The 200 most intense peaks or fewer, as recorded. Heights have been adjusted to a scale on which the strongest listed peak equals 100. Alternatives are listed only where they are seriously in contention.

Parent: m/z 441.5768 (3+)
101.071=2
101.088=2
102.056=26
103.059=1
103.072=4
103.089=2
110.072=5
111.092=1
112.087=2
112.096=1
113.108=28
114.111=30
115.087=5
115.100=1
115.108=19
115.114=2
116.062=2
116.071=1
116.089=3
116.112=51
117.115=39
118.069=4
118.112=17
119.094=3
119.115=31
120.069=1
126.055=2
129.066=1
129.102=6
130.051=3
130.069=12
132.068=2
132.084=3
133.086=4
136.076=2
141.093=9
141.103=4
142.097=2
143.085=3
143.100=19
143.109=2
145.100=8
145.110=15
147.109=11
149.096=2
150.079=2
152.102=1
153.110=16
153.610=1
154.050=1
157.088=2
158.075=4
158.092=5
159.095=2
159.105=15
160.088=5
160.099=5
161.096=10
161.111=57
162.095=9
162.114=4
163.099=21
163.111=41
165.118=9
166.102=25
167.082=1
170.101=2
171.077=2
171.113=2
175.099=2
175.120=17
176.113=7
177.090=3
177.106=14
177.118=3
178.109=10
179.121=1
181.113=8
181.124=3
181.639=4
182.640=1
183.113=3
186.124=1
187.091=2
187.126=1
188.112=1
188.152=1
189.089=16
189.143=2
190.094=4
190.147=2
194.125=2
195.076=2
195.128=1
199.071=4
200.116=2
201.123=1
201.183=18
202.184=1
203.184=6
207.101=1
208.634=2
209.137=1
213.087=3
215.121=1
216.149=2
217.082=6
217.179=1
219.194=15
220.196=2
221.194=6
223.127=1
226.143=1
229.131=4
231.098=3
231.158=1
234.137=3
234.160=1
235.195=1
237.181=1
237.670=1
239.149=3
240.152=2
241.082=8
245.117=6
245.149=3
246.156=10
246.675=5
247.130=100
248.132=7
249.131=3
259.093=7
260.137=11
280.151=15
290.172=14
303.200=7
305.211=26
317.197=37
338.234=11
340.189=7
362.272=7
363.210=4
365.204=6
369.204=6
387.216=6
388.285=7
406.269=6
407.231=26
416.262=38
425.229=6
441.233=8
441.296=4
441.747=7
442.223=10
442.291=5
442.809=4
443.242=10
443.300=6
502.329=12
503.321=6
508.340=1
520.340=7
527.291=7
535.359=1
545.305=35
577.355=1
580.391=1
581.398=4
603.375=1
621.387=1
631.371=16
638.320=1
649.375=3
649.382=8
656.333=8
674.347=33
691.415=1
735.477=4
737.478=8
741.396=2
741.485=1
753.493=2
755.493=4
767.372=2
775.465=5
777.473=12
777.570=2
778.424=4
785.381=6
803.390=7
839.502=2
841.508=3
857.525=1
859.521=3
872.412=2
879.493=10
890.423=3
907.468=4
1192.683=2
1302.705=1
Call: K[iTRAQ8plex]SEEEVAAR (prob. 98%)
Mods: an iTRAQ 8-plex tag on K1
Share of listed intensity explained: 35%
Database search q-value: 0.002
Protein: Lactotransferrin (LTF, P02788)
Order not shown by the fragments: none
Peak annotations:
| m/z | ion |
|---|---|
| 175.120 | y1 |
| 246.156 | y2 |
| 317.197 | y3 |
| 416.262 | y4 |
| 208.634 | y4^2 |
| 545.305 | y5 |
| 674.347 | y6 |
| 803.390 | y7 |
| 890.423 | y8 |
| 520.340 | b2 |
| 649.382 | b3 |
| 778.424 | b4 |
| 907.468 | b5 |
| 158.092 | y1-17 |
| 229.131 | y2-17 |
| 527.291 | y5-18 |
| 656.333 | y6-18 |
| 785.381 | y7-18 |
| 872.412 | y8-18 |
| 502.329 | b2-18 |
| 631.371 | b3-18 |
| 621.387 | a3 |
| 102.056 | immonium E |
| 112.087 | immonium R-17 |
| 305.211 | tag ion |
| 113.108 | tag reporter |
| 114.111 | tag reporter |
| 115.108 | tag reporter |
| 115.114 | tag reporter |
| 116.112 | tag reporter |
| 117.115 | tag reporter |
| 118.112 | tag reporter |
| 119.115 | tag reporter |
| 103.059 | immonium E isotope |

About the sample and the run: This sample is of Homo sapiens origin. Sample details: material: wound scraping; clinical group: neuropathic diabetic foot ulcer. Cleaved with trypsin. These spectra were measured on Q Exactive. Fragments with a clear isotope pattern were recalculated as singly charged ions.